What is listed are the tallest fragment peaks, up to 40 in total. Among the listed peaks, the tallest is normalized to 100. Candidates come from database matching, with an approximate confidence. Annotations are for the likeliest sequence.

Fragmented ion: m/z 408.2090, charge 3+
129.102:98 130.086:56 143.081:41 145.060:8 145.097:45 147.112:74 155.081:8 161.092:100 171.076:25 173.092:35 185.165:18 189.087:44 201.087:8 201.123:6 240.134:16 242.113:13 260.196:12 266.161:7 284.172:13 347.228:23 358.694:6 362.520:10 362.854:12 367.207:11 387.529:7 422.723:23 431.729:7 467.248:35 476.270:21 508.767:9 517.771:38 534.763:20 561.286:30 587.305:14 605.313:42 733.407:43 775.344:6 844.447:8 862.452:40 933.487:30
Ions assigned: 147.112 is y1; 260.196 is y2; 347.228 is y3; 476.270 is y4; 605.313 is y5; 733.407 is y6; 367.207 is y6++; 862.452 is y7; 431.729 is y7++; 933.487 is y8; 467.248 is y8++; 517.771 is y9++; 561.286 is y10++; 189.087 is b2; 129.102 is y1-H2O; 130.086 is y1-NH3; 587.305 is y5-H2O; 358.694 is y6-NH3++; 844.447 is y7-H2O; 422.723 is y7-H2O++; 508.767 is y9-H2O++; 171.076 is b2-H2O; 161.092 is a2; 145.097 is internal TA-CO; 155.081 is internal TA-H2O; 173.092 is internal TA; 201.087 is internal AE; 201.123 is internal SL
Match: TSTAEKEESLK
Assignment confidence: high
Monoisotopic mass: 1221.6089 Da
Share of listed intensity explained: 84%
Cleavages seen: 10 of 10
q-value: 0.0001

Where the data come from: Sample origin: Marchantia polymorpha. Protease: trypsin. Measured on Orbitrap Exploris 480 (HCD).